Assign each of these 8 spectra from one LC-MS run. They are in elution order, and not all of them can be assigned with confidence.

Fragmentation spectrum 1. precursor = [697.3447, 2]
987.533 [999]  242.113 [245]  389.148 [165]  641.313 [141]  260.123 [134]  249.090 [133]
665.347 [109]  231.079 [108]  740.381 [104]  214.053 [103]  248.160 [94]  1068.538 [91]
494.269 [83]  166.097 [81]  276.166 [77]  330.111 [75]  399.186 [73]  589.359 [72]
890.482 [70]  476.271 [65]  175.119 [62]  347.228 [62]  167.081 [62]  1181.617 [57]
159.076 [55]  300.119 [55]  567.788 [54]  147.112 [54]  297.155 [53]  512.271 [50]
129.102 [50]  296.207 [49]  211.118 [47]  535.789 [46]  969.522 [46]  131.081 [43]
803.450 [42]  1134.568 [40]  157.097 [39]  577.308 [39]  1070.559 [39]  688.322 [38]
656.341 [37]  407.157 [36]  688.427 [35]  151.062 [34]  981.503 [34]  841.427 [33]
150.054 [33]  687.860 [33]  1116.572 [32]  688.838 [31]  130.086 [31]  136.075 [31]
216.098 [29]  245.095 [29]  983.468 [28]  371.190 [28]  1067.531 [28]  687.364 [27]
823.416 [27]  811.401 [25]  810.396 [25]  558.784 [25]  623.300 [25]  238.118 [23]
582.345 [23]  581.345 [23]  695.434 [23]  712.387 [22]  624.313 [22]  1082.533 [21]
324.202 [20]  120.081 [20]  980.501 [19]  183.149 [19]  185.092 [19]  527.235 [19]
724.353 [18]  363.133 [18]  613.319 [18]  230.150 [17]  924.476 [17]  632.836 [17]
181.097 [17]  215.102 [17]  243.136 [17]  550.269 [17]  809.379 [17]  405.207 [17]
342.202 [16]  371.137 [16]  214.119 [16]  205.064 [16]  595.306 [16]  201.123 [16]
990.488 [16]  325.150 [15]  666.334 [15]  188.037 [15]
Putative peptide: SATM(ox)PSDVLEVTK
Reliability: 99%
Not ruled out: none in contention
Fragment ions: 129.102 (y1-18); 130.086 (y1-17); 131.081 (a2); 147.112 (y1); 157.097 (int. PS-28); 159.076 (b2); 167.081 (int. PS-18); 185.092 (int. PS); 201.123 (int. VT); 215.102 (int. DV); 230.150 (y2-18); 231.079 (int. TM(ox)-18); 242.113 (b3-18); 245.095 (int. M(ox)P); 248.160 (y2); 249.090 (int. TM(ox)); 260.123 (b3); 300.119 (int. PSD); 342.202 (int. VLE); 347.228 (y3); 389.148 (b4-18); 399.186 (int. PSDV); 407.157 (b4); 476.271 (y4); 494.269 (y9^2+); 512.271 (int. PSDVL); 535.789 (y10-64^2+); 558.784 (y10-18^2+); 567.788 (y10^2+); 589.359 (y5); 641.313 (int. PSDVLE); 665.347 (precursor-64^2+); 688.427 (y6); 688.838 (precursor-17^2+); 803.450 (y7); 890.482 (y8); 969.522 (y9-18); 983.468 (b10-64); 987.533 (y9); 1082.533 (b11-64); 1134.568 (y10)

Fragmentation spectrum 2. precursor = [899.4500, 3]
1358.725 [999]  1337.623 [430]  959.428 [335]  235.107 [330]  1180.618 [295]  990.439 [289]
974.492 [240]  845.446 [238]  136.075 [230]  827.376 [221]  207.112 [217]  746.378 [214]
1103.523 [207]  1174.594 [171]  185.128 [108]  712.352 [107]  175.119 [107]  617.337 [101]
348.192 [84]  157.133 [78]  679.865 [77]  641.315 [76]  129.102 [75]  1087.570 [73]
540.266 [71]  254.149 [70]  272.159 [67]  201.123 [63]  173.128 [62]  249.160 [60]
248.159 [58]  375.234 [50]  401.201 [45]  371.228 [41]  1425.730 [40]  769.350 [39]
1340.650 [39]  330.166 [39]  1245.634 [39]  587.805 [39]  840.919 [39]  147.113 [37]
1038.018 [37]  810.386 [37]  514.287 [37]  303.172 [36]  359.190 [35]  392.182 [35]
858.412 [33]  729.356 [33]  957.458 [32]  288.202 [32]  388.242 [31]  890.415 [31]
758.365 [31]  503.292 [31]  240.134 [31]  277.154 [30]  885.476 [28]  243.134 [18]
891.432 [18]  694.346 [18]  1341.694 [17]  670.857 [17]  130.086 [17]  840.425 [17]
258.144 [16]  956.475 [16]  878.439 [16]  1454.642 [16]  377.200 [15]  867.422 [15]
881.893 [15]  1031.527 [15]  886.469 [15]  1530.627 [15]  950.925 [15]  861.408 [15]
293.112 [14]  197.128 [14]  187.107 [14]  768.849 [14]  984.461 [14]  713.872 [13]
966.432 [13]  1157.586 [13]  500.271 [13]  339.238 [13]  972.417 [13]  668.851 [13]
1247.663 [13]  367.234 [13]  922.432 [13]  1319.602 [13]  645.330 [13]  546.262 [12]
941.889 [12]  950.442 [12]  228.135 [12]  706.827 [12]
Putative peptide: (carb)-SGTSGDHGELVVRIASLEVENQSLR
Reliability: 99%
Not ruled out: none in contention
Fragment ions: 175.119 (y1); 254.149 (int. IAS-18); 272.159 (int. IAS); 288.202 (y2); 330.166 (int. SLE); 375.234 (y3); 401.201 (int. ASLE); 503.292 (y4); 587.805 (y10^2+); 617.337 (y5); 670.857 (y12-18^2+); 679.865 (y12^2+); 729.356 (y6-17); 746.378 (y6); 845.446 (y7); 956.475 (y8-18); 957.458 (y8-17); 974.492 (y8); 1087.570 (y9); 1157.586 (y10-17); 1174.594 (y10); 1245.634 (y11); 1341.694 (y12-17); 1358.725 (y12)

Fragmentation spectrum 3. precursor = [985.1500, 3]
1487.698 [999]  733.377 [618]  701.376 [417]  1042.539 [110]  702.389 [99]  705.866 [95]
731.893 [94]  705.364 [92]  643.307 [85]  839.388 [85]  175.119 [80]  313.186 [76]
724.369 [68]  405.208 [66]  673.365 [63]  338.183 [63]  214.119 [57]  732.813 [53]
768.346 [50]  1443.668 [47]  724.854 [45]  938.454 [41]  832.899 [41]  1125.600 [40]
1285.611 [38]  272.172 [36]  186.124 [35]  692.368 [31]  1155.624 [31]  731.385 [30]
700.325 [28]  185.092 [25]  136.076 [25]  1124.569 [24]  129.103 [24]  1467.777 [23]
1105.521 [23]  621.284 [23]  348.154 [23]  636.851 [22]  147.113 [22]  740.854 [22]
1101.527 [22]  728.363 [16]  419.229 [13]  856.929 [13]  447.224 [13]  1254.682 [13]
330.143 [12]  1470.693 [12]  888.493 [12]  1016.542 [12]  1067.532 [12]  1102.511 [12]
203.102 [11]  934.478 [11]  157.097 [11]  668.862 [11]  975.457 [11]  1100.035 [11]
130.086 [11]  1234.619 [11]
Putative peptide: (carb)-GRVEILANDQGNRTTPSYVAFTDTER
Reliability: 90%
Not ruled out: none in contention
Fragment ions: 136.076 (Y immonium); 175.119 (y1); 330.143 (int. PSY-18); 348.154 (int. PSY); 405.208 (y3); 419.229 (int. VAFT); 447.224 (int. PSYV); 621.284 (y5); 643.307 (y11^2+); 768.346 (y6); 839.388 (y7); 938.454 (y8); 1101.527 (y9); 1285.611 (y11); 1487.698 (y13)

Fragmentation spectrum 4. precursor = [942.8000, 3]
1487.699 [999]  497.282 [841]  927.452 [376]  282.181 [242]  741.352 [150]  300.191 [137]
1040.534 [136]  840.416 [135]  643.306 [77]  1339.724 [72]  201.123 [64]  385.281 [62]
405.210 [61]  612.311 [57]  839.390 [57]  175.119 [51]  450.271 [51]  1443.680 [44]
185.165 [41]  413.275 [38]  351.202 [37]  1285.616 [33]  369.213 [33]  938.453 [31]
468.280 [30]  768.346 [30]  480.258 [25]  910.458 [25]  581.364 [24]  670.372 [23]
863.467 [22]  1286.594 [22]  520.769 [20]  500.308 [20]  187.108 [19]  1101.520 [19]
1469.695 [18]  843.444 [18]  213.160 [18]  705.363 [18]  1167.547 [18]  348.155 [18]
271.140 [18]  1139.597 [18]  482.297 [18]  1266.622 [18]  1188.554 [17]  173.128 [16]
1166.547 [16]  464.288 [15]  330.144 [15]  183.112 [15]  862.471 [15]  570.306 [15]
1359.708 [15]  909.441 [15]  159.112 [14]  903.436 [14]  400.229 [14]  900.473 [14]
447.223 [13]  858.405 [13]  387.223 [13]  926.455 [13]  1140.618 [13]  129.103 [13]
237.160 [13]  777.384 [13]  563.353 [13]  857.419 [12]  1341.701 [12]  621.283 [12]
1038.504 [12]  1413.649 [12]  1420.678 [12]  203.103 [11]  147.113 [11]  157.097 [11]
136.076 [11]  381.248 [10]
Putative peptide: KVEIIANDQGNRTTPSYVAFTDTER with an M+1 precursor
Reliability: 30%
Not ruled out: KVEIIANDQGN(deam)RTTPSYVAFTDTER 25%; KVEIIANDQ(deam)GNRTTPSYVAFTDTER 20%; KVEIIAN(deam)DQGNRTTPSYVAFTDTER 15%
Fragment ions, assuming the first: 136.076 (Y immonium); 175.119 (y1); 330.144 (int. PSY-18); 348.155 (int. PSY); 405.210 (y3); 447.223 (int. PSYV); 621.283 (y5); 643.306 (y11^2+); 768.346 (y6); 839.390 (y7); 938.453 (y8); 1101.520 (y9); 1188.554 (y10); 1285.616 (y11); 1469.695 (y13-18); 1487.699 (y13)

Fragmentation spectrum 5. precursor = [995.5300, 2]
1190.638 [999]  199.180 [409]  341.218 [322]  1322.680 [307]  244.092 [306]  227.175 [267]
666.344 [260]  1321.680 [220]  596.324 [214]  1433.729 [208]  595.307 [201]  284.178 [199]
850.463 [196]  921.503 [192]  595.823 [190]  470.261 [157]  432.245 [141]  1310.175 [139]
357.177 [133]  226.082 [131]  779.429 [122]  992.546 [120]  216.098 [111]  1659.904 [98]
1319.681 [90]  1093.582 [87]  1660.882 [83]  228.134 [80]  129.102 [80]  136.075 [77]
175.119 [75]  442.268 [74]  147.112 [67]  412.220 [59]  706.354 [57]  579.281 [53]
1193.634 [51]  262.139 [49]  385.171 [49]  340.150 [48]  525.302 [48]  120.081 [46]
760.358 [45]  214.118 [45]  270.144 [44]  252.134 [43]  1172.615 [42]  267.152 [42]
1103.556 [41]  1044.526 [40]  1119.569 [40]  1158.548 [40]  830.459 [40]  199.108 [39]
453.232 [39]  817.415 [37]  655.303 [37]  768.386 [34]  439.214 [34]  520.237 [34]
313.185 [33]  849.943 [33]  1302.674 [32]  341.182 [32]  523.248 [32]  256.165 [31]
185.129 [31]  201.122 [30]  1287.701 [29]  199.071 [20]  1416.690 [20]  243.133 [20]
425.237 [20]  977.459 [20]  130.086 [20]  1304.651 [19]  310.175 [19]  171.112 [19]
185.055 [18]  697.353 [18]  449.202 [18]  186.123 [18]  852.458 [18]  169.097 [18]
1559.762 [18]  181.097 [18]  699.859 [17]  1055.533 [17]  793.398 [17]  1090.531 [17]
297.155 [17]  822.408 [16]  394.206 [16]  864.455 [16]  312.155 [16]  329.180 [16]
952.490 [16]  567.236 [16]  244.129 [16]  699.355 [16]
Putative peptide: (carb)-MRIINEPTAAAIAYGLDK
Reliability: 90%
Not ruled out: none in contention
Fragment ions: 129.102 (y1-18); 130.086 (y1-17); 136.075 (Y immonium); 147.112 (y1); 214.118 (int. AAA); 244.129 (y2-18); 252.134 (int. PTA-18); 256.165 (int. AAI); 262.139 (y2); 270.144 (int. PTA); 341.182 (int. PTAA); 341.218 (int. IIN); 357.177 (int. INE); 412.220 (int. PTAAA); 432.245 (y4); 449.202 (int. YGLD); 470.261 (int. IINE); 525.302 (int. PTAAAI); 595.307 (y5); 595.823 (y12^2+); 596.324 (y12^2+ isotope); 666.344 (y6); 779.429 (y7); 850.463 (y8); 921.503 (y9); 992.546 (y10); 1093.582 (y11); 1190.638 (y12); 1319.681 (y13); 1416.690 (y14-17); 1433.729 (y14); 1659.904 (y16)

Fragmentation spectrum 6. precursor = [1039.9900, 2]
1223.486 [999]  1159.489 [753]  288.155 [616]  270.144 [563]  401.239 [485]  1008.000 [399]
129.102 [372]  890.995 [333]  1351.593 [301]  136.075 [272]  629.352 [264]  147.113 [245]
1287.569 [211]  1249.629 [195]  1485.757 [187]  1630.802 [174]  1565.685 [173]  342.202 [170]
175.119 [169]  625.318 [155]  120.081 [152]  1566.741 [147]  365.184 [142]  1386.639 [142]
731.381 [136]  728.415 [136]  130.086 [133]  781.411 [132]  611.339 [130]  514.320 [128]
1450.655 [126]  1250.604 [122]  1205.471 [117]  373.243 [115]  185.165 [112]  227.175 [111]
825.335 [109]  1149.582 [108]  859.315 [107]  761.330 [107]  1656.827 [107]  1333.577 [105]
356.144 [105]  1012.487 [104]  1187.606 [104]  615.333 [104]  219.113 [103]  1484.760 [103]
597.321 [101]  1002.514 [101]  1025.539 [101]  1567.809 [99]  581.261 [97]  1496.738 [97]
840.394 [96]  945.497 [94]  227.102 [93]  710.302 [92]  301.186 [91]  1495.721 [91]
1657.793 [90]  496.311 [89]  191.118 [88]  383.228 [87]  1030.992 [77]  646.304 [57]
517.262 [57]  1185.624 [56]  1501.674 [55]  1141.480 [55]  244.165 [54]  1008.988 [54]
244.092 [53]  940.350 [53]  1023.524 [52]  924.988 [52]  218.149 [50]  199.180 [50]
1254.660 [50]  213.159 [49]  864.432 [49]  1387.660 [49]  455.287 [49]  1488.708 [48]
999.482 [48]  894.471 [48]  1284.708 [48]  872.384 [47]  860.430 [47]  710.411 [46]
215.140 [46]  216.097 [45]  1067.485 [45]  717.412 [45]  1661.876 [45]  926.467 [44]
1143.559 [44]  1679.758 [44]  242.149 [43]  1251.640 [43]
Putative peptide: SSILLDVKPWDDETDM(ox)AK
Reliability: 90%
Not ruled out: none in contention
Fragment ions: 129.102 (y1-18); 130.086 (y1-17); 147.113 (y1); 218.149 (y2); 270.144 (b3-18); 288.155 (b3); 301.186 (y3-64); 342.202 (int. LLD); 365.184 (y3); 373.243 (a4); 383.228 (b4-18); 401.239 (b4); 455.287 (int. ILLD); 496.311 (b5-18); 514.320 (b5); 517.262 (y5-64); 581.261 (y5); 611.339 (b6-18); 629.352 (b6); 646.304 (y6-64); 710.302 (y6); 710.411 (b7-18); 728.415 (b7); 761.330 (y7-64); 825.335 (y7); 940.350 (y8); 1008.000 (precursor-64^2+); 1030.992 (precursor-18^2+); 1159.489 (y10-64); 1205.471 (y10-18); 1223.486 (y10); 1254.660 (b11); 1333.577 (y11-18); 1351.593 (y11); 1450.655 (y12); 1501.674 (y13-64); 1565.685 (y13)

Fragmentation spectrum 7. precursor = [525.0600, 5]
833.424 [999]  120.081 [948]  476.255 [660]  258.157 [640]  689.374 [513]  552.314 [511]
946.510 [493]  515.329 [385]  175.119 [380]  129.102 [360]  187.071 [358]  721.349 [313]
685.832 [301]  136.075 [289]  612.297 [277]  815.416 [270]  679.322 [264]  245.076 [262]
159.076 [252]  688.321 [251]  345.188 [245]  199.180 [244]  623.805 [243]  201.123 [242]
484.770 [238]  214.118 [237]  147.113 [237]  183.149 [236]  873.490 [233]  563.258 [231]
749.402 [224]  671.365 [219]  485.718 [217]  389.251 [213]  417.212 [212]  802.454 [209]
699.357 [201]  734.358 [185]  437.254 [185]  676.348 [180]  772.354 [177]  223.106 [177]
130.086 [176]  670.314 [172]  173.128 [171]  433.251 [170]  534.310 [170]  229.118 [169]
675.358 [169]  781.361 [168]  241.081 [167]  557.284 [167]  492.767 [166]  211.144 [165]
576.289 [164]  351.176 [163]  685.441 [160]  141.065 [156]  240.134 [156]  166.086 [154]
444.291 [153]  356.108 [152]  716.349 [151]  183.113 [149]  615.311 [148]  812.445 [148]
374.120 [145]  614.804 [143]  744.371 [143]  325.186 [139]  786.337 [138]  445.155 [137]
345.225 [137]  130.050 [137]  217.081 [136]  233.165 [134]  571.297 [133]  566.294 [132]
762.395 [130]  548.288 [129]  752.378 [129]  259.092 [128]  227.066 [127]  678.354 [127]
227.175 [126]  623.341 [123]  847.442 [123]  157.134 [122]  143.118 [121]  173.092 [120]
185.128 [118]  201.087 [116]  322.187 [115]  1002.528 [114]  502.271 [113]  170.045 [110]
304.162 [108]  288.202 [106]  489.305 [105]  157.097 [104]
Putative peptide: VNHPQVSALLGEEDEEALHYLTR with an M+1 precursor
Reliability: 90%
Not ruled out: none in contention
Fragment ions: 136.075 (Y immonium); 141.065 (int. SA-18); 157.134 (int. AL-28); 159.076 (int. SA); 173.092 (int. EA-28); 175.119 (y1); 185.128 (int. AL); 187.071 (int. GE); 199.180 (int. LL-28); 201.087 (int. EA); 214.118 (b2); 217.081 (int. ED-28); 227.066 (int. ED-18); 227.175 (int. LL); 241.081 (int. EE-18); 245.076 (int. ED); 258.157 (y2-18); 259.092 (int. EE); 322.187 (int. ALH); 325.186 (int. PQV); 345.188 (y5^2+); 351.176 (b3); 356.108 (int. EED-18); 374.120 (int. EED); 389.251 (y3); 417.212 (b8^2+); 437.254 (y7^2+); 445.155 (int. DEEA); 492.767 (y8-18^2+); 534.310 (y4-18); 552.314 (y4); 557.284 (y9-18^2+); 566.294 (y9^2+); 576.289 (b5); 614.804 (y10-18^2+); 615.311 (y10-18^2+ isotope); 623.341 (b12^2+); 623.805 (y10^2+); 671.365 (y5-18); 675.358 (b6); 679.322 (y11-18^2+); 688.321 (y11^2+); 689.374 (y5); 744.371 (b7-18); 762.395 (b7); 772.354 (y13-18^2+); 781.361 (y13^2+); 802.454 (y6); 815.416 (b8-18); 833.424 (b8); 873.490 (y7); 946.510 (b9); 1002.528 (y8)

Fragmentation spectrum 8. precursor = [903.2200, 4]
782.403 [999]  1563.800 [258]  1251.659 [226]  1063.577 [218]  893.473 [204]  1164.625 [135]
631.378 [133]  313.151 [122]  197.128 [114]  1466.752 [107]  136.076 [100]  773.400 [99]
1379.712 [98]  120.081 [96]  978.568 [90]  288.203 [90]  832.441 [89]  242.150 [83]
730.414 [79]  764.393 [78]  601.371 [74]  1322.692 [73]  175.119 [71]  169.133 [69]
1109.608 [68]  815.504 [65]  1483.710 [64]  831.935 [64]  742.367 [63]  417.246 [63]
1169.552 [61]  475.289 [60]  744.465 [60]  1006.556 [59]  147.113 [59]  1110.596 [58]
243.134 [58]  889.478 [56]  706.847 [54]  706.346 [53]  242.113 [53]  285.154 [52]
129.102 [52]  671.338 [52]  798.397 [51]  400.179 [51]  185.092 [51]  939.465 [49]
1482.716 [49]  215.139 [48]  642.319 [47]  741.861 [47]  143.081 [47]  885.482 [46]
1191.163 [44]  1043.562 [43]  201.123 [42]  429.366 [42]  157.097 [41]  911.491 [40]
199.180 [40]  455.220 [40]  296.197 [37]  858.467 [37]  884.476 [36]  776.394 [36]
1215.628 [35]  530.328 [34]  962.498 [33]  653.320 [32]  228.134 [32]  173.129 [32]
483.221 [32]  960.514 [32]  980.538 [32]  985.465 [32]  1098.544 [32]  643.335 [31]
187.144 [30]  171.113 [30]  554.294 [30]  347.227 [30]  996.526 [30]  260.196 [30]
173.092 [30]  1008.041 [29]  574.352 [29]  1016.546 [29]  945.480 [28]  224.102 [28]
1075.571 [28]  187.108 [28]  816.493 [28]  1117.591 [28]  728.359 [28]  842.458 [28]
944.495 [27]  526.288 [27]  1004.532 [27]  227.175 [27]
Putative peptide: NPTVEVDLFTSKGLFRAAVPSGASTGIYEALELR with an M+1 precursor
Reliability: 75%
Not ruled out: N(deam)PTVEVDLFTSKGLFRAAVPSGASTGIYEALELR 10%; something else 15%
Either deamidation, or the instrument picked a heavier isotope.
Fragment ions, assuming the first: 120.081 (F immonium); 136.076 (Y immonium); 143.081 (int. AA); 157.097 (int. PS-28); 169.133 (int. VP-28); 171.113 (int. GL); 173.129 (int. TV-28); 175.119 (y1); 185.092 (int. PS); 197.128 (int. VP); 201.123 (int. TV); 215.139 (int. LE-28); 224.102 (int. PSG-18); 242.113 (int. PSG); 242.150 (int. AAV); 243.134 (int. LE); 285.154 (a3); 288.203 (y2); 313.151 (b3); 417.246 (y3); 526.288 (int. PTVEV); 530.328 (y4); 601.371 (y5); 730.414 (y6); 773.400 (y15-18^2+); 782.403 (y15^2+); 831.935 (y16^2+); 832.441 (y16^2+ isotope); 893.473 (y7); 1006.556 (y8); 1063.577 (y9); 1098.544 (b10-18); 1164.625 (y10); 1251.659 (y11); 1322.692 (y12); 1379.712 (y13); 1466.752 (y14); 1563.800 (y15)

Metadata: Source organism: Homo sapiens. Sample conditions: run type: fraction series; strain: HEK293; material: cells; dose: 250 µg peptide; fraction: 03. These are HCD spectra.